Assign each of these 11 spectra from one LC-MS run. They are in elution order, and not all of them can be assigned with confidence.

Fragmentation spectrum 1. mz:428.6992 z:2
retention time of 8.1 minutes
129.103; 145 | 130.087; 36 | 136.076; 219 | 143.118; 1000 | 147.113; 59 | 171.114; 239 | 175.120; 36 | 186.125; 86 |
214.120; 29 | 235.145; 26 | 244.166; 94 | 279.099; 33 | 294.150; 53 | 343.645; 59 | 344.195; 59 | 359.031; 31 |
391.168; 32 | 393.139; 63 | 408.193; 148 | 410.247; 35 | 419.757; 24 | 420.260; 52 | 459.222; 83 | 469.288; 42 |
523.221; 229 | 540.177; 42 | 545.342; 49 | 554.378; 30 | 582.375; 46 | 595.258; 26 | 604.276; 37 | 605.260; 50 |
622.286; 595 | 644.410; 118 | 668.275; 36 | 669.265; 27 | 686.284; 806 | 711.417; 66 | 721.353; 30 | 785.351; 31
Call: AVYDNM(ox)K
Certainty: almost certain
Chemical formula: C36H57N9O13S
Monoisotopic mass: 855.3797 Da
Intensity explained: 81%
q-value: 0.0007
Neutral mass: 855.384 Da
Order taken from the database: none
Interpreted peaks: 129.103 [y1-H2O], 130.087 [y1-NH3], 136.076 [imm(Y)], 143.118 [a2], 147.113 [y1], 171.114 [b2], 279.099 [internal-YD], 294.150 [y2], 343.645 [y5²⁺], 344.195 [y3-CH4SO], 391.168 [y3-NH3], 408.193 [y3], 459.222 [y4-CH4SO], 523.221 [y4], 540.177 [internal-YDNM(ox)], 622.286 [y5-CH4SO], 668.275 [y5-H2O], 669.265 [y5-NH3], 686.284 [y5], 721.353 [y6-CH4SO], 785.351 [y6]

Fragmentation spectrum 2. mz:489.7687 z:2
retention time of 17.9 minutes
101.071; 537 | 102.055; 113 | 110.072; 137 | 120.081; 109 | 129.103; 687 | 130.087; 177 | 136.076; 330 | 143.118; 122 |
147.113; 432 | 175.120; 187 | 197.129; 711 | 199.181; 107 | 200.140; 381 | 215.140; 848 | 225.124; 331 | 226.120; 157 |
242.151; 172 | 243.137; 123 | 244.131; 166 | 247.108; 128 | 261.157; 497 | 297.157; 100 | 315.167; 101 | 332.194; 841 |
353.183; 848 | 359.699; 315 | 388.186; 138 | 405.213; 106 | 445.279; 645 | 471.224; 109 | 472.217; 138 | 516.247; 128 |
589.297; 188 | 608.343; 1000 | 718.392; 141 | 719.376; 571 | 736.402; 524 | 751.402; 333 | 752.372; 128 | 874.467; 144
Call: ELQYLANK
Certainty: almost certain
Chemical formula: C44H71N11O14
Monoisotopic mass: 977.5182 Da
Intensity explained: 71%
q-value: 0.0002
Neutral mass: 977.523 Da
Order taken from the database: E1-L2
Interpreted peaks: 101.071 [imm(Q)], 102.055 [a1], 129.103 [y1-H2O], 130.087 [y1-NH3], 136.076 [imm(Y)], 147.113 [y1], 215.140 [a2], 225.124 [b2-H2O], 242.151 [internal-LQ], 243.137 [b2], 244.131 [y2-NH3], 261.157 [y2], 315.167 [y3-NH3], 332.194 [y3], 353.183 [b3-H2O], 405.213 [internal-LQY], 445.279 [y4], 516.247 [b4-H2O], 608.343 [y5], 719.376 [y6-NH3], 736.402 [y6]

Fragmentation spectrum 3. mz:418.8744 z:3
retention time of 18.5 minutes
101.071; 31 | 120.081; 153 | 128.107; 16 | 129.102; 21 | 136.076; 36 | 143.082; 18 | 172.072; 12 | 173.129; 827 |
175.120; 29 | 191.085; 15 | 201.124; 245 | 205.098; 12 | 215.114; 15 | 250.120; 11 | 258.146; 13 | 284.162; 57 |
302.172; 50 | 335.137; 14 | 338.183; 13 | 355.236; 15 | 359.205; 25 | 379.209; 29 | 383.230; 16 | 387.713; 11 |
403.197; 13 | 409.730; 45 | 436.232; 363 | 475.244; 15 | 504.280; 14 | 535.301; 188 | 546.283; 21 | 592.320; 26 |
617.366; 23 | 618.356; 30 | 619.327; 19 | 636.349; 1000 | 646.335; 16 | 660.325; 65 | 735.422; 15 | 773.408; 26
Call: FGNYINAHYR
Certainty: highly likely
Chemical formula: C58H79N17O15
Monoisotopic mass: 1253.5942 Da
Intensity explained: 10%
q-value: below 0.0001
Neutral mass: 1253.601 Da
Order taken from the database: F1-G2, N3-Y4
Interpreted peaks: 120.081 [imm(F)], 136.076 [imm(Y)], 175.120 [y1], 205.098 [b2], 338.183 [y2], 475.244 [y3], 546.283 [y4], 660.325 [y5], 773.408 [y6]
Likely interfering peptide: TVTVGFGR (2+, m/z 418.74): 201.124 [b2], 302.172 [b3], 379.209 [y3], 436.232 [y4], 535.301 [y5], 636.349 [y6], 735.422 [y7]

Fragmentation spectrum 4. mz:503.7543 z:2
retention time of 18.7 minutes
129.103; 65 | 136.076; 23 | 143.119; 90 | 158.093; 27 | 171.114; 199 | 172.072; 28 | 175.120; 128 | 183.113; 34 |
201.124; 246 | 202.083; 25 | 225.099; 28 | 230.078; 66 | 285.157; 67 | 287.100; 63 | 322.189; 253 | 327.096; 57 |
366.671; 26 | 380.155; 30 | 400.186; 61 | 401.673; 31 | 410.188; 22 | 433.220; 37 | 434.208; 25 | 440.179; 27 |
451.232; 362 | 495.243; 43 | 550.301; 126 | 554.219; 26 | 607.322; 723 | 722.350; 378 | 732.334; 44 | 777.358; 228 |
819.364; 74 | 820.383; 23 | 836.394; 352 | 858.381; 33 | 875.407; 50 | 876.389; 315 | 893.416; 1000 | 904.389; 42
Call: LGNDGVEFR
Certainty: almost certain
Chemical formula: C43H67N13O15
Monoisotopic mass: 1005.4880 Da
Intensity explained: 83%
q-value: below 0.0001
Neutral mass: 1005.494 Da
Order taken from the database: none
Interpreted peaks: 143.119 [a2], 158.093 [y1-NH3], 171.114 [b2], 172.072 [internal-GN], 175.120 [y1], 202.083 [internal-ND-CO], 230.078 [internal-ND], 285.157 [b3], 287.100 [internal-GND], 322.189 [y2], 400.186 [b4], 410.188 [y7-NH3²⁺], 433.220 [y3-H2O], 434.208 [y3-NH3], 440.179 [b5-NH3], 451.232 [y3], 495.243 [parent-NH3²⁺], 550.301 [y4], 607.322 [y5], 722.350 [y6], 819.364 [y7-NH3], 836.394 [y7], 875.407 [y8-H2O], 876.389 [y8-NH3], 893.416 [y8]

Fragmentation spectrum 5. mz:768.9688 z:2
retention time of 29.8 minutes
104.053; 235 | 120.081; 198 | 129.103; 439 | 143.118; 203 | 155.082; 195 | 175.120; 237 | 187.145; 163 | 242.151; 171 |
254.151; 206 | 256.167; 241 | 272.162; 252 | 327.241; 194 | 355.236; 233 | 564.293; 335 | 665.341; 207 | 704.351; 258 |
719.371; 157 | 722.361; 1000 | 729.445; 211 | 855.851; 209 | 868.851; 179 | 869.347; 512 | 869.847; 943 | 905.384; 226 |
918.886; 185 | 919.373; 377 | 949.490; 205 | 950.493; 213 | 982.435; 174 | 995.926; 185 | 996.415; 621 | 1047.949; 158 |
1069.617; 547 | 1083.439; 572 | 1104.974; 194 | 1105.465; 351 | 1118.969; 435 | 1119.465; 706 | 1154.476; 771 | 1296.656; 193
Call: VVGVIPKDPLMGAIK
Certainty: highly likely
Chemical formula: C71H125N17O18S
Monoisotopic mass: 1535.9109 Da
Intensity explained: 16%
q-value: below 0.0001
Neutral mass: 1535.923 Da
Order taken from the database: V1-G3, P6-D8, P9-K15
Interpreted peaks: 104.053 [imm(M)], 129.103 [y1-H2O], 256.167 [b3], 327.241 [a4], 355.236 [b4], 729.445 [y7], 1069.617 [y10]

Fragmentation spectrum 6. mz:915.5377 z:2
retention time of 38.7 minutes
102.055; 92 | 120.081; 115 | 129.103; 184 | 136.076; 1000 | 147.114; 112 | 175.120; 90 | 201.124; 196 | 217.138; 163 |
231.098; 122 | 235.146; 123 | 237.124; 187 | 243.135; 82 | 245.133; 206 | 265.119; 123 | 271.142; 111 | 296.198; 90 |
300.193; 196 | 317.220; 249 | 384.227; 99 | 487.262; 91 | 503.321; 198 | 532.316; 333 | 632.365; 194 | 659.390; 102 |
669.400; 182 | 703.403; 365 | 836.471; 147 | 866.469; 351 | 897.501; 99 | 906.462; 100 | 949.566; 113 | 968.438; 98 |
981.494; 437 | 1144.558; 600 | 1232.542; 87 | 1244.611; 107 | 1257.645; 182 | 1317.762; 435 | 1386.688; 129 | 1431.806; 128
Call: TVVVNPGTLLSGGYVVVR
Certainty: highly likely
Chemical formula: C83H140N22O24
Monoisotopic mass: 1829.0411 Da
Intensity explained: 30%
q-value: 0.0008
Neutral mass: 1829.061 Da
Order taken from the database: T1-V2, P6-L9, S11-V17
Interpreted peaks: 136.076 [imm(Y)], 175.120 [y1], 201.124 [b2], 300.193 [b3], 659.390 [y13²⁺], 836.471 [y8], 949.566 [y9], 1317.762 [y13], 1431.806 [y14]

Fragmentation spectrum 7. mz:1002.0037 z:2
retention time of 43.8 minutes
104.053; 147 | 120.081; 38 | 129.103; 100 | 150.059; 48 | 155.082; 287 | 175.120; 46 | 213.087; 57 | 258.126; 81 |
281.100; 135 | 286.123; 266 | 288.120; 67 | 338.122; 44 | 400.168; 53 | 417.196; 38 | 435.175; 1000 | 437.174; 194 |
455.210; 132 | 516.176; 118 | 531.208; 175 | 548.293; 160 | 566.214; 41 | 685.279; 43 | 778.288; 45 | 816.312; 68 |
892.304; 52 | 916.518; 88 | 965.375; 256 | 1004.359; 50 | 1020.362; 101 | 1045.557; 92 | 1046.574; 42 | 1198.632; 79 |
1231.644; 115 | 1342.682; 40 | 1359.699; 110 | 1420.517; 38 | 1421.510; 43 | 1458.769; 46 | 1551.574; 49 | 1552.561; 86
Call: AWSEAVQWEGLEVLETR
Certainty: highly likely
Chemical formula: C90H135N23O29
Monoisotopic mass: 2001.9796 Da
Intensity explained: 13%
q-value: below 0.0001
Neutral mass: 2001.993 Da
Order taken from the database: A1-W2, S3-A5, G10-T16
Interpreted peaks: 175.120 [y1], 258.126 [b2], 916.518 [y8], 1045.557 [y9], 1231.644 [y10], 1342.682 [y11-NH3], 1359.699 [y11], 1458.769 [y12]

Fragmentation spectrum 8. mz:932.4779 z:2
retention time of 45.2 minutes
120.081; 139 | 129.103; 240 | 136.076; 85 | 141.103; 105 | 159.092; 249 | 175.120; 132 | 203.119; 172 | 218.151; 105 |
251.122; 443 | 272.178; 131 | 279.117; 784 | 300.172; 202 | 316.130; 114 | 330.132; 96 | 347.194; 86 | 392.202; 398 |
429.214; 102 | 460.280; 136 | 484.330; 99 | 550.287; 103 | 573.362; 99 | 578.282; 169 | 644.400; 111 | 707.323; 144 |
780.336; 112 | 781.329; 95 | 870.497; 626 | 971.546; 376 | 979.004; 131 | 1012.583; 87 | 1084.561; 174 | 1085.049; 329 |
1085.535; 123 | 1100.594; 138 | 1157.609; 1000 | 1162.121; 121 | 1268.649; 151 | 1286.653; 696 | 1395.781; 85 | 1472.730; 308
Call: FMLWEGETPEALLEAK
Certainty: highly likely
Chemical formula: C86H130N18O26S
Monoisotopic mass: 1862.9124 Da
Intensity explained: 78%
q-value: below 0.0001
Neutral mass: 1862.941 Da
Order taken from the database: F1-M2, P9-E10, A15-K16
Interpreted peaks: 120.081 [imm(F)], 129.103 [y1-H2O], 159.092 [imm(W)], 218.151 [y2], 251.122 [a2], 272.178 [internal-LW-CO], 279.117 [b2], 300.172 [internal-LW], 316.130 [internal-WE], 347.194 [y3], 392.202 [b3], 429.214 [internal-LWE], 460.280 [y4], 550.287 [a4], 573.362 [y5], 578.282 [b4], 644.400 [y6], 707.323 [b5], 870.497 [y8], 971.546 [y9], 1100.594 [y10], 1157.609 [y11], 1268.649 [y12-H2O], 1286.653 [y12], 1472.730 [y13]

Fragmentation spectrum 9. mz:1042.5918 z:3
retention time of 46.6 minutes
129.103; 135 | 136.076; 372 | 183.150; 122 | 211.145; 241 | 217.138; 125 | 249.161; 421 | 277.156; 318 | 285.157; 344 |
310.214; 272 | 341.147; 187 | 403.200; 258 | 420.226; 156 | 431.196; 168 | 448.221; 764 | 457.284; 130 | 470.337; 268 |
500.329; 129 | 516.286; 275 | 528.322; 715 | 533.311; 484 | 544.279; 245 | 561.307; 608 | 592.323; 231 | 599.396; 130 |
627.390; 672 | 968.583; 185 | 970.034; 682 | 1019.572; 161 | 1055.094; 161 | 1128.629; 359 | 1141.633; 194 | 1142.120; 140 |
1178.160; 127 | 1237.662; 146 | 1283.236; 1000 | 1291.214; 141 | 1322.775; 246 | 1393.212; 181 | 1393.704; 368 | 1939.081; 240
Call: YIGNIPLVFAVPVEGSFPEKPEQLAVLAK
Certainty: highly likely
Chemical formula: C149H233N33O40
Monoisotopic mass: 3124.7213 Da
Intensity explained: 77%
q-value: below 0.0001
Neutral mass: 3124.754 Da
Order taken from the database: Y1-I2, G3-N4, P6-L7, P12-F17, P18-K20, P21-K29
Interpreted peaks: 129.103 [y1-H2O], 136.076 [imm(Y)], 183.150 [internal-IP-CO], 211.145 [internal-IP], 249.161 [a2], 277.156 [b2], 285.157 [internal-IGN], 310.214 [internal-PLV], 420.226 [a4], 431.196 [b4-NH3], 448.221 [b4], 457.284 [internal-PLVF], 528.322 [internal-PLVFA], 533.311 [a5], 544.279 [b5-NH3], 561.307 [b5], 627.390 [internal-PLVFAV], 968.583 [y9], 970.034 [y18²⁺], 1019.572 [y19²⁺], 1055.094 [y20²⁺], 1128.629 [y21²⁺], 1178.160 [y22²⁺], 1283.236 [y24²⁺], 1322.775 [y12], 1939.081 [y18]

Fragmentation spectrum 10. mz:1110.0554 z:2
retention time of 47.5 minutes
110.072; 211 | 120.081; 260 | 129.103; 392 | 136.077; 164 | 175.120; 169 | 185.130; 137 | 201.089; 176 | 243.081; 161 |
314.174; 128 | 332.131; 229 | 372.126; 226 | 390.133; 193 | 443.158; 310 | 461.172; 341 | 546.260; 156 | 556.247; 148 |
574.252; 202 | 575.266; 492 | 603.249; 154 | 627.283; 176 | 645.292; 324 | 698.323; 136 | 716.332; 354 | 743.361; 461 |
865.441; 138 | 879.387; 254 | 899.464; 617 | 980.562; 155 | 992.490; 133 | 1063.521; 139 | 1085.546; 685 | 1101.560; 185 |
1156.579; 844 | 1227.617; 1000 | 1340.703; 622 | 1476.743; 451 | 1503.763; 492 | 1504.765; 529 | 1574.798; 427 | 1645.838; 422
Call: EMEALAAYLAAWRPAPDAATT
Certainty: almost certain
Chemical formula: C99H151N25O31S
Monoisotopic mass: 2218.0729 Da
Intensity explained: 87%
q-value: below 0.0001
Neutral mass: 2218.096 Da
Order taken from the database: E1-E3, P14-A15, P16-T21
Interpreted peaks: 136.077 [imm(Y)], 185.130 [internal-AL], 201.089 [internal-EA], 243.081 [b2-H2O], 314.174 [internal-EAL], 332.131 [internal-MEA], 372.126 [b3-H2O], 390.133 [b3], 443.158 [b4-H2O], 461.172 [b4], 546.260 [a5], 556.247 [b5-H2O], 574.252 [b5], 575.266 [y6], 627.283 [b6-H2O], 645.292 [b6], 698.323 [b7-H2O], 716.332 [b7], 743.361 [y8], 879.387 [b8], 899.464 [y9], 992.490 [b9], 1063.521 [b10], 1085.546 [y10], 1156.579 [y11], 1227.617 [y12], 1340.703 [y13], 1476.743 [b13], 1503.763 [y14], 1504.765 [y14+i], 1574.798 [y15], 1645.838 [y16]

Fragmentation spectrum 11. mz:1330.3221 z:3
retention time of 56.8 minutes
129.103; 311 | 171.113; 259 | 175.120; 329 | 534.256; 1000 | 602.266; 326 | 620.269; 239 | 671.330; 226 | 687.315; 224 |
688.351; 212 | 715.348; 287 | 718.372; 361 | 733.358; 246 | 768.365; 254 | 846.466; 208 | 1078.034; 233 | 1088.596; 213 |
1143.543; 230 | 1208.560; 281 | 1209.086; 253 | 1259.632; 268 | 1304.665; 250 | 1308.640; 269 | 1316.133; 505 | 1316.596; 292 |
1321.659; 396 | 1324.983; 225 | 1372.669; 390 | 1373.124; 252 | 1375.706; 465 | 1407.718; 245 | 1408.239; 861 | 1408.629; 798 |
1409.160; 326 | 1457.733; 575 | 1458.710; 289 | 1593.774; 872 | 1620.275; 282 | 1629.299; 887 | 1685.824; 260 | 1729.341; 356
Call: AVGSSMSIAGSQVALNTMMADSLDYIASELEKAIGGDASK
Certainty: about even
Neutral mass: 3987.944 Da
Interpreted peaks: 129.103 [y1-H2O], 171.113 [b2], 534.256 [y6], 602.266 [b7-H2O], 620.269 [b7], 688.351 [y14²⁺], 715.348 [b8-H2O], 718.372 [y8], 733.358 [b8], 846.466 [y9], 1088.596 [y11], 1304.665 [y13], 1375.706 [y14], 1620.275 [y32-NH3²⁺]

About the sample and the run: Species listed for the study: Nitratidesulfovibrio vulgaris str. Hildenborough and Methanococcus maripaludis S2. Sample details: material: whole cells; medium: CCMA medium, anaerobic, 37 °C; time: stationary phase. Proteins were proteolysed with trypsin. The spectra come from Orbitrap Exploris 480, and fragmentation was by HCD.